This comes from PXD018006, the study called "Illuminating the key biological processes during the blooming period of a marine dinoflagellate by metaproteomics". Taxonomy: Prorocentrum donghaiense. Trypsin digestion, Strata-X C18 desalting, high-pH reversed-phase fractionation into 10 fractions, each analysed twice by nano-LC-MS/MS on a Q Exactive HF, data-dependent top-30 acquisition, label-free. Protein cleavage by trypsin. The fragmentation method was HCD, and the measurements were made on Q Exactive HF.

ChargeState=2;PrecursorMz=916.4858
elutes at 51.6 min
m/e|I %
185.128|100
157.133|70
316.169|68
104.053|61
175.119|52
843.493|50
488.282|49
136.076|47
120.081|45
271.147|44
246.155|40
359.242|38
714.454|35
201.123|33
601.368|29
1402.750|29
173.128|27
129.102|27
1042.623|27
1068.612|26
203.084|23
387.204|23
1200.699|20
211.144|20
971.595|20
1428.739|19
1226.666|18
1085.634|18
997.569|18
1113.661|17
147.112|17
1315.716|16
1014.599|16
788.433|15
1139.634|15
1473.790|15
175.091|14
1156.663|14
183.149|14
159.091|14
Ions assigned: nothing assigned
Call: no reliable match
Neutral mass: 1830.957 Da